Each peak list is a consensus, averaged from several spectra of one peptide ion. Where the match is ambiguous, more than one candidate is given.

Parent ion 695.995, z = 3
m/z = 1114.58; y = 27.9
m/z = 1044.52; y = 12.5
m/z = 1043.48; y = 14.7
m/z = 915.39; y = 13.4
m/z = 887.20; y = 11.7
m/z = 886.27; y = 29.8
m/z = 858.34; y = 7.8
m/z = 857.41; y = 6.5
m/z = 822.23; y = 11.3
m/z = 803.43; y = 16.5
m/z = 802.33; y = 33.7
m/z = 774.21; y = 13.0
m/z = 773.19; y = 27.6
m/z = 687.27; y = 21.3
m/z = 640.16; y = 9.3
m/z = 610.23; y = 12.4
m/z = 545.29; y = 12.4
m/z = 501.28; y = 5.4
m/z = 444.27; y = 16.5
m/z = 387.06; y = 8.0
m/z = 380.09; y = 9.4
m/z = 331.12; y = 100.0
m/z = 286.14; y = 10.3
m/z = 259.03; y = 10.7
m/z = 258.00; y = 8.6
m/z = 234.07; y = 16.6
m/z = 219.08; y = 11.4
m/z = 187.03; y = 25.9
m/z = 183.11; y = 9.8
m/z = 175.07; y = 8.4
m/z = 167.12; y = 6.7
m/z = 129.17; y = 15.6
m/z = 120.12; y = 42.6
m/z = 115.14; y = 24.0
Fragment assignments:
m/z 234.07: y2 +SK
m/z 331.12: y3 +P
m/z 444.27: y4 +I
m/z 545.29: y5 +T
m/z 687.27: y7 +AA
m/z 802.33: y8 +D
m/z 915.39: y9 +I
m/z 219.08: b2 +AM(+15.99)
m/z 610.23: b5 +M(+15.99)DE
m/z 773.19: b6 +Y
m/z 387.06: b6++
m/z 886.27: b7 +L
m/z 822.23: b15++
m/z 858.34: a7
m/z 774.21: b6 iso1
m/z 887.20: b7 iso1
Suggested sequence: AM(+15.99)M(+15.99)DEYLVGEIDAATIPSK
Match confidence: firm
Next best: n/a
Mods: oxidation on M2 and oxidation on M3; Molecular formula: C89H144N20O33S2; Matched intensity: 57%; Order not shown by the fragments: A1-M2, M3-E5, V8-E10, S18-K19

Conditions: The sample is from Zea mays. Fragmentation was carried out by HCD. Fragment m/z values are accurate only to about 0.5.